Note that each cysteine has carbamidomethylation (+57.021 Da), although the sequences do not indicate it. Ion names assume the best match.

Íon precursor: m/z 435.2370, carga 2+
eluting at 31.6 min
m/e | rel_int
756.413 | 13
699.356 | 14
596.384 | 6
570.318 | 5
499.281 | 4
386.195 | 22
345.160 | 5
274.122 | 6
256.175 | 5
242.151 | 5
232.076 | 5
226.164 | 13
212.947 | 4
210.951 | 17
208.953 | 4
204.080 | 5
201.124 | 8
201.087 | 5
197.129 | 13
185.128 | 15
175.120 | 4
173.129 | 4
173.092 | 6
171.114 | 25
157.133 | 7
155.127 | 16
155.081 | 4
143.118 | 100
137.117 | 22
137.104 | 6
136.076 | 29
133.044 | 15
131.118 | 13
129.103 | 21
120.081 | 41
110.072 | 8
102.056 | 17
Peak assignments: 155.127 -> y1, 226.164 -> y2, 386.195 -> y3, 499.281 -> y4, 570.318 -> y5, 699.356 -> y6, 171.114 -> b2, 137.117 -> y1-H2O, 143.118 -> a2, 345.160 -> int(AIC), 102.056 -> imm. E, 133.044 -> imm. C(cam)
Proposed peptide: GLEAICAK(+8.01) (prob. 99%)
Elemental formula: C30[13C]6H64N8[15N]2O12S
Theoretical neutral mass: 868.4568 Da
Mass error: +3.1 ppm
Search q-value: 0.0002
Source protein: Delta(24)-sterol reductase (DHCR24, Q15392)
Location: 247-254

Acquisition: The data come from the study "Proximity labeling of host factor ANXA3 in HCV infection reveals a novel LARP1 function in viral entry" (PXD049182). The sample: organism: Homo sapiens; hepatitis C virus; strain: Huh7.5; material: cell lysate streptavidin pull-down; extract: biotinylated proteins, streptavidin enrichment, in-gel trypsin digest. Proteins were cut into peptides with trypsin. Precursors were fragmented using HCD; instrument: Q Exactive.